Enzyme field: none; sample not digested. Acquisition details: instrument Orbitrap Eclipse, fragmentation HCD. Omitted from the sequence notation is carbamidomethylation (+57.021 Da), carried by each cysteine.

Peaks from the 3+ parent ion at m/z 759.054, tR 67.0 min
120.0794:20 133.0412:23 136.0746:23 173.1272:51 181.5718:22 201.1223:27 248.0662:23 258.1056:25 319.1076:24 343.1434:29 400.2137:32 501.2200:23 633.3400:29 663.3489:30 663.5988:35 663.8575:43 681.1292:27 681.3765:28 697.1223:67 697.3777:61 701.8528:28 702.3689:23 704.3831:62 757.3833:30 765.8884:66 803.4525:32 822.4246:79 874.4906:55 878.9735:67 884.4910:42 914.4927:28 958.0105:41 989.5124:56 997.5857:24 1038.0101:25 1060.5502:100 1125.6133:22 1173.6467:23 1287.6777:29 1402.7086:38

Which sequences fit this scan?
  LSCSALLQDNIADAVACAKRV | high, 99%

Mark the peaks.
1060.5502 y10, 822.4246 y15²⁺, 878.9735 y16²⁺, 765.8884 y14²⁺, 704.3831 y6, 989.5124 y9, 874.4906 y8, 173.1272 a2, 958.0105 y18²⁺, 1402.7086 y13, 803.4525 y7, 757.3833 y14-NH3²⁺, 633.3400 y5, 343.1434 b3-H2O, 1287.6777 y12, 701.8528 y13²⁺, 914.4927 y17²⁺, 201.1223 b2, 1038.0101 y19²⁺, 258.1056 int. ADA, 319.1076 int. CSA, 1173.6467 y11, 501.2200 b5-H2O, 133.0412 imm C(cam)